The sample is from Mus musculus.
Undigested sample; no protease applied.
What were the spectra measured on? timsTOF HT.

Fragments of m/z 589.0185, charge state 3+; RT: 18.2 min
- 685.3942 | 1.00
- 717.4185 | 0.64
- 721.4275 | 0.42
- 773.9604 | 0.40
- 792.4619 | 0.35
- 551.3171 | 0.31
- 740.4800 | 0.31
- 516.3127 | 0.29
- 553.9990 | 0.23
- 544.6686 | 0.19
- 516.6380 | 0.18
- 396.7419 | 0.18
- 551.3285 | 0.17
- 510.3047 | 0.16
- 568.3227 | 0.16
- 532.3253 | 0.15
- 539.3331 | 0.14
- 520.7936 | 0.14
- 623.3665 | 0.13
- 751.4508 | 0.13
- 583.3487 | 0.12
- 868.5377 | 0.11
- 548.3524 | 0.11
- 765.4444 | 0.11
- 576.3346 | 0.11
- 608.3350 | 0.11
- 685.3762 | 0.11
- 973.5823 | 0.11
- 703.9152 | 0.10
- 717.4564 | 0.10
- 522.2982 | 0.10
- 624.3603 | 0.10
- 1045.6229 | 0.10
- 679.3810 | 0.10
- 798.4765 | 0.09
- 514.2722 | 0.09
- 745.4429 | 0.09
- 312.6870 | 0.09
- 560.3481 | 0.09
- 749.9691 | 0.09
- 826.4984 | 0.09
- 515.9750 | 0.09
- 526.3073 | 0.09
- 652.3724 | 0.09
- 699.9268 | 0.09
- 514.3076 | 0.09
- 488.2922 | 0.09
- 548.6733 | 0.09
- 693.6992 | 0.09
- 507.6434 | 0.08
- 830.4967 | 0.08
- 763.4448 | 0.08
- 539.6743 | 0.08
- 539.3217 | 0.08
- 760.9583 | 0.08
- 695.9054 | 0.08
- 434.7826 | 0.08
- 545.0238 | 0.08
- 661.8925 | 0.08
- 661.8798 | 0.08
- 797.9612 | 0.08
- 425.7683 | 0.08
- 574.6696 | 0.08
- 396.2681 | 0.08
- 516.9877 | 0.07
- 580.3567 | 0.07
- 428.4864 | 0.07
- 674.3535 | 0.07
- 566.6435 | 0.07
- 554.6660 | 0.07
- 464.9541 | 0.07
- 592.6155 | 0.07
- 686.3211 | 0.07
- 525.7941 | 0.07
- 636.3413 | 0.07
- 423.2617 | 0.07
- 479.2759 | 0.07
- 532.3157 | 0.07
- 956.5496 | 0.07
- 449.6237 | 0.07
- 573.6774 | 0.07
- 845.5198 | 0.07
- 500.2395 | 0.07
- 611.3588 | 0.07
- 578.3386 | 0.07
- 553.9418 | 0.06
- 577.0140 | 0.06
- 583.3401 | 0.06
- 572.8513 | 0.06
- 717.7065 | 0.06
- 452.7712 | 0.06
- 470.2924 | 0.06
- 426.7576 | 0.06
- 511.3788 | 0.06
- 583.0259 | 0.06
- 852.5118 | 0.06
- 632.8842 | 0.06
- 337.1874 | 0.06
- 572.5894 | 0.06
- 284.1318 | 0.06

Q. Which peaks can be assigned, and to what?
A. 717.4564 (y6) | 845.5198 (y7 +Q) | 423.2617 (y7 2+) | 973.5823 (y8 +Q) | 685.3942 (y12 2+) | 797.9612 (y14 2+ +PK) | 532.3157 (y14 3+) | 396.2681 (b4) | 721.4275 (b7 +PEV) | 792.4619 (b8 +A) | 396.7419 (b8 2+) | 717.4185 (b13 2+) | 773.9604 (b14 2+ +I) | 830.4967 (b15 2+ +L) | 956.5496 (y8-NH3) | 514.3076 (y9-NH3 2+) | 765.4444 (b14-NH3 2+) | 583.3401 (parent-NH3 3+) | 514.2722 (int. QQTR) | 551.3171 (int. PKPEV)

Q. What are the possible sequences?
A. LGPKPEVAQQTRKILS (prob. 99%)